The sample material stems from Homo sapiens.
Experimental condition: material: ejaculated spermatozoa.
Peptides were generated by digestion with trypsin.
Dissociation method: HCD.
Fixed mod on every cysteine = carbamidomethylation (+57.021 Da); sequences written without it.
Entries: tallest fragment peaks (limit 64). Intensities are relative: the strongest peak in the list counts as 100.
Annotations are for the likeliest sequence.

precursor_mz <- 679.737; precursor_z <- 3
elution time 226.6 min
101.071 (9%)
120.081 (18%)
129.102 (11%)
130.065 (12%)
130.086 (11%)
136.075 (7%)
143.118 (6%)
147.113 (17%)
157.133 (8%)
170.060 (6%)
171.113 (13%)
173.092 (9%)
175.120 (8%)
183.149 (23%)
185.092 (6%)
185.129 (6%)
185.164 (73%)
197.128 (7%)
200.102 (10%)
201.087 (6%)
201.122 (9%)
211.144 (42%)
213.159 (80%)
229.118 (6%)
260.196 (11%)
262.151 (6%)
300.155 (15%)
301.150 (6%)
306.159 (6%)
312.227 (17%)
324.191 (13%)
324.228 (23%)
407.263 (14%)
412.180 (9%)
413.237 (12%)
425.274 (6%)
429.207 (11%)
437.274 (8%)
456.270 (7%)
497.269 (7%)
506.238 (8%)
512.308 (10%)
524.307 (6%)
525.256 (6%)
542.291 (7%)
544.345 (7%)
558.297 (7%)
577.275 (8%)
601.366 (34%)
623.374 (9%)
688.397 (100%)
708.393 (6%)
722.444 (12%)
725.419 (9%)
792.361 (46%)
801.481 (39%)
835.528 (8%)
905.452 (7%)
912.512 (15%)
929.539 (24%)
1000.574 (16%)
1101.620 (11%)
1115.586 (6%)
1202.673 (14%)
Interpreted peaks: {"y1": 147.113, "y2": 260.196, "y5": 544.345, "y6": 601.366, "y7": 688.397, "y8": 801.481, "y9": 929.539, "y10": 1000.574, "y11": 1101.620, "y12": 1202.673, "b2": 213.159, "b3": 312.227, "b5": 512.308, "b7": 722.444, "b8": 835.528, "y1-H2O": 129.102, "y1-NH3": 130.086, "y9-NH3": 912.512, "y9-H2O²⁺": 456.270, "a2": 185.164, "VA-CO internal": 143.118, "VA internal": 171.113, "TA internal": 173.092, "PL-CO internal": 183.149, "AQ internal": 200.102, "AE internal": 201.087, "IS internal": 201.122, "PL internal": 211.144, "VAE internal": 300.155, "TAQ internal": 301.150, "PLL internal": 324.228, "LVAE internal": 413.237, "PLLT internal": 425.274, "Imm-Q": 101.071}
Putative IDs:
#1 VLVAEPLLTTAQISGGNLLK, 99%
Elemental formula: C92H161N23O28
Monoisotopic mass: 2036.1881 Da
Matched intensity: 71%
Taxon: Homo sapiens
Measured neutral mass: 2036.189 Da
Residues the ladder does not order: V1-L2, A4-E5, P6-L7, G16-L18